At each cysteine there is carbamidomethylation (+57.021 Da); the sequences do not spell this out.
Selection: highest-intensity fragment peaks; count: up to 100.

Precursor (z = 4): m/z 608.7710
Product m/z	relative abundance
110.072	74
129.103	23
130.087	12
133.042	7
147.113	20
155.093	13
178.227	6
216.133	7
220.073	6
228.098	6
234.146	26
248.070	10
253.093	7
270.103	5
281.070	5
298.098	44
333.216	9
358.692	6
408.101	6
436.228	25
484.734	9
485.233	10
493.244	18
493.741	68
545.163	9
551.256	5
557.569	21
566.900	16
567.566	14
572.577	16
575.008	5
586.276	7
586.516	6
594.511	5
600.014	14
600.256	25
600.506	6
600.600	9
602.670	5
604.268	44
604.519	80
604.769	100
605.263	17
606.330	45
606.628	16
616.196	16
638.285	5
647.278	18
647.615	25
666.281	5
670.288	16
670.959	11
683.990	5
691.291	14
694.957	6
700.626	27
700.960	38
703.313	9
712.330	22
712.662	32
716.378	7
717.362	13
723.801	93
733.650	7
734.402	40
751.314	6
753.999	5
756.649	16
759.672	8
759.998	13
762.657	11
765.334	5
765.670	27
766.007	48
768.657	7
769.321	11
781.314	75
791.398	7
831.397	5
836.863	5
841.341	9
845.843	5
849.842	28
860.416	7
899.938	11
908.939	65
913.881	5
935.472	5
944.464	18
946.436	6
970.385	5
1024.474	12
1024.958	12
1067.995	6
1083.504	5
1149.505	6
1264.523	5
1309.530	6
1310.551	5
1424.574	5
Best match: HCSCAPGYRLEDDHQLCVSK, firm
Theoretical neutral mass: 2431.0467 Da
Mass error: +3.4 ppm
Intensity explained: 74%
Bonds covered: 15 of 19
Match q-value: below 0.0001
Interpreted peaks: 110.072: imm H | 129.103: y1-H2O | 130.087: y1-NH3 | 133.042: imm C(cam) | 147.113: y1 | 216.133: y2-H2O | 234.146: y2 | 248.070: int CS | 253.093: int DH | 270.103: a2 | 298.098: b2 | 333.216: y3 | 358.692: y6-H2O 2+ | 408.101: int CSC | 436.228: y7 2+ | 484.734: y8-H2O 2+ | 485.233: y8-NH3 2+ | 493.244: y4 | 493.741: y8 2+ | 545.163: b4 | 551.256: y9 2+ | 566.900: b14 3+ | 604.268: parent-H2O 4+ | 604.519: parent-NH3 4+ | 604.769: parent-NH3 4+ isotope | 606.330: y5 | 616.196: b5 | 647.278: b16 3+ | 647.615: b16 3+ isotope | 666.281: b11 2+ | 700.626: b17 3+ | 700.960: b17 3+ isotope | 712.330: y18 3+ | 712.662: y18 3+ isotope | 716.378: y6-H2O | 717.362: y6-NH3 | 723.801: b12 2+ | 733.650: b18 3+ | 762.657: b19 3+ | 765.670: y19 3+ | 766.007: y19 3+ isotope | 781.314: b13 2+ | 841.341: b14-NH3 2+ | 849.842: b14 2+ | 860.416: y14 2+ | 899.938: y15-H2O 2+ | 908.939: y15 2+ | 913.881: b15 2+ | 944.464: y16 2+ | 1024.474: y17 2+ | 1067.995: y18 2+ | 1083.504: y9-H2O

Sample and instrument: The protease here was trypsin. MS2 spectra: HCD, acquired on Orbitrap Fusion Lumos.